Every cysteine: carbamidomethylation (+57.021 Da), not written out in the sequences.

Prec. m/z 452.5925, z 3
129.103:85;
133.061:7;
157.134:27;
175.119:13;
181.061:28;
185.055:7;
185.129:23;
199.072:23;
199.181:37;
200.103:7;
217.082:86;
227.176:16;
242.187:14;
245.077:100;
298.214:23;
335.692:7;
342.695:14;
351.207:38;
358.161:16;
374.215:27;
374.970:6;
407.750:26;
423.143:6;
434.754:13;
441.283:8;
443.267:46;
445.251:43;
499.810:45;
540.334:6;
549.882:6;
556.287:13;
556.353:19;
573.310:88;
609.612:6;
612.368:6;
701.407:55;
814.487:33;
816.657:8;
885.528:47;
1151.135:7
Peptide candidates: {"DELIALKQAAQR": "99%"}
Modified residues: none
Molecular formula: C58H102N18O19
Theoretical neutral mass: 1354.7569 Da
Error: -0.9 ppm
Cleavages seen: 9 of 11
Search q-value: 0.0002
From protein: TATA element modulatory factor (LOC113498367, A0A7E5W0R4)
Measured neutral mass: 1354.756 Da
Stretches of unproven order: D1-E2, A10-Q11
Fragment assignments:
| m/z | ion |
|---|---|
| 175.119 | y1 |
| 374.215 | y3 |
| 445.251 | y4 |
| 573.310 | y5 |
| 701.407 | y6 |
| 351.207 | y6++ |
| 814.487 | y7 |
| 407.750 | y7++ |
| 885.528 | y8 |
| 443.267 | y8++ |
| 499.810 | y9++ |
| 556.353 | y10++ |
| 245.077 | b2 |
| 358.161 | b3 |
| 556.287 | y5-NH3 |
| 342.695 | y6-NH3++ |
| 434.754 | y8-NH3++ |
| 217.082 | a2 |
| 157.134 | int(IA-CO) |
| 185.129 | int(IA) |
| 199.181 | int(LI-CO) |
| 200.103 | int(QA) |
| 227.176 | int(LI) |
| 242.187 | int(LK) |
| 298.214 | int(LIA) |
| 441.283 | int(ALKQ) |

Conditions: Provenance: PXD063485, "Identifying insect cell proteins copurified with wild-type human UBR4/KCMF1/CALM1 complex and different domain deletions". Organism of origin: Trichoplusia ni. Experimental condition: strain: High Five cells; material: purified recombinant human UBR4/KCMF1/CALM1 complex with copurified insect proteins; extract: HisTrap affinity and size-exclusion purification. Proteins were digested with Asp-N. Run on Orbitrap Exploris 480, fragmented with HCD.